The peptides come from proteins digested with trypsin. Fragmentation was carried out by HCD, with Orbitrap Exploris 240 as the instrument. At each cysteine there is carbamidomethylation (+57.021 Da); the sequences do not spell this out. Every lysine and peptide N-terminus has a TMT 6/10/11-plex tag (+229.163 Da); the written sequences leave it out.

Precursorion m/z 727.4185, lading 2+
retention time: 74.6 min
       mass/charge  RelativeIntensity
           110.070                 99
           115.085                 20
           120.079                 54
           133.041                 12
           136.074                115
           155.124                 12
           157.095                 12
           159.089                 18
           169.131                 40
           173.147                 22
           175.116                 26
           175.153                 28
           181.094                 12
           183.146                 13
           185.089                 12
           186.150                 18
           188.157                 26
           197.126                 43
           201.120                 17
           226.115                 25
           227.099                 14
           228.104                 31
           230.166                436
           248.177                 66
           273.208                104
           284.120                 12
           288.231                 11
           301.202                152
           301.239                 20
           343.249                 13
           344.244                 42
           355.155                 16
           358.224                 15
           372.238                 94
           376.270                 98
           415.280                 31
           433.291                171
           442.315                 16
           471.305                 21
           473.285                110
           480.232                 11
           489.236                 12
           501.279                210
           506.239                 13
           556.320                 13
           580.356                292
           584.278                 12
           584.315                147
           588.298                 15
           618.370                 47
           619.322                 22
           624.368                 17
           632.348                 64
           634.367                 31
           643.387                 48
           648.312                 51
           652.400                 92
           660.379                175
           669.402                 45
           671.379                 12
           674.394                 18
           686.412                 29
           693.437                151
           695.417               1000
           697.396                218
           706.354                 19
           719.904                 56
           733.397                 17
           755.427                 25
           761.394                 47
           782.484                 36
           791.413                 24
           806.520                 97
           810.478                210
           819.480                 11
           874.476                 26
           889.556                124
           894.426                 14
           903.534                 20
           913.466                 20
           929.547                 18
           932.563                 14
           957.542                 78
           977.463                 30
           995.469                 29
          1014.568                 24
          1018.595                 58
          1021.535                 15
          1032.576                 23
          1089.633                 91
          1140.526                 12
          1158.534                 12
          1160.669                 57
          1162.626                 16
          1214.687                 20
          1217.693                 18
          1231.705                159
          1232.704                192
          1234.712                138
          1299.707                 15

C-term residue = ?
Lysine (K)

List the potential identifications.
AAEM[Oxidation]LLFGK (0.99)

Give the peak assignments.
  376.270 y1
  433.291 y2
  580.356 y3
  693.437 y4
  806.520 y5
  301.202 b1
  372.238 b2
  501.279 b3
  648.312 b4
  761.394 b5
  874.476 b6
  1021.535 b7
  415.280 y2-H2O
  889.556 y6-CH4SO
  1018.595 y7-CH4SO
  1089.633 y8-CH4SO
  584.315 b4-CH4SO
  697.396 b5-CH4SO
  810.478 b6-CH4SO
  957.542 b7-CH4SO
  1014.568 b8-CH4SO
  273.208 a1
  344.244 a2
  473.285 a3
  733.397 a5
  695.417 precursor-CH4SO 2+
  120.079 imm F
  230.166 intact tag

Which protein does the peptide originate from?
Enoyl-CoA delta isomerase 3, peroxisomal (Eci3, Q78JN3), residues 217 to 225; it is shared, with other genes numbering 1.